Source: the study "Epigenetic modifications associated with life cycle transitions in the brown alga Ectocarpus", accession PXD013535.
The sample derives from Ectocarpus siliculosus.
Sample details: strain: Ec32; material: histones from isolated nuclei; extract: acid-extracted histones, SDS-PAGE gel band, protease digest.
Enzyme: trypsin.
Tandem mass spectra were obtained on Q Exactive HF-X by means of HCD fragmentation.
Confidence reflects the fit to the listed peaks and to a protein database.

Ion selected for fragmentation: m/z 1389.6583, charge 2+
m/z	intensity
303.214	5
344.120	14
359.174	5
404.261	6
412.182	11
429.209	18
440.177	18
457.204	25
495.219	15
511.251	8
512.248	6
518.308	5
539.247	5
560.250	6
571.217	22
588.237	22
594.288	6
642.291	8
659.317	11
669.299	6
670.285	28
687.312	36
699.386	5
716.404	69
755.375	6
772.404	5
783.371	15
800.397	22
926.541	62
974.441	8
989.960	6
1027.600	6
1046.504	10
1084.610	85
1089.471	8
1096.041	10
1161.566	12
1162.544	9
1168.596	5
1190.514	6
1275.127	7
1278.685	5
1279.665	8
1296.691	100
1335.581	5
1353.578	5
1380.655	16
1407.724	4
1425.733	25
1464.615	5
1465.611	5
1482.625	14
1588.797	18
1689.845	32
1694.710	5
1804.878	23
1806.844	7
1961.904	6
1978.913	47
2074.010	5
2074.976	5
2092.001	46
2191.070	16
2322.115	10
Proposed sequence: GGDNIMVLC[Propionamide]DTYEPDGTPLPTNTRK (very likely)
Mods: propionamide on C9
Elemental formula: C117H188N32O42S2
Bond coverage: 17 of 24
Stretches of unproven order: G1-D3, P14-D15, G16-T17, P18-L19, P20-T21, R24-K25
What each peak is: 303.21 (y2) | 344.12 (b4) | 359.17 (int. NIM) | 404.26 (y3) | 429.21 (a5) | 440.18 (b5-NH3) | 457.20 (b5) | 518.31 (y4) | 571.22 (b6-NH3) | 659.32 (a7) | 669.30 (b7-H2O) | 670.29 (b7-NH3) | 687.31 (b7) | 716.40 (y6) | 772.40 (a8) | 783.37 (b8-NH3) | 800.40 (b8) | 926.54 (y8) | 974.44 (b9) | 989.96 (y17++) | 1046.50 (y18++) | 1084.61 (y10) | 1089.47 (b10) | 1096.04 (y19++) | 1161.57 (y20++) | 1190.51 (b11) | 1275.13 (y22++) | 1278.69 (y12-H2O) | 1279.67 (y12-NH3) | 1296.69 (y12) | 1335.58 (b12-H2O) | 1353.58 (b12) | 1380.66 (prec-H2O++) | 1407.72 (y13-H2O) | 1425.73 (y13) | 1464.62 (b13-H2O) | 1465.61 (b13-H2O isotope) | 1482.63 (b13) | 1588.80 (y14) | 1689.85 (y15) | 1694.71 (b15) | 1804.88 (y16) | 1961.90 (y17-NH3) | 1978.91 (y17) | 2074.98 (y18-NH3) | 2092.00 (y18) | 2191.07 (y19) | 2322.12 (y20)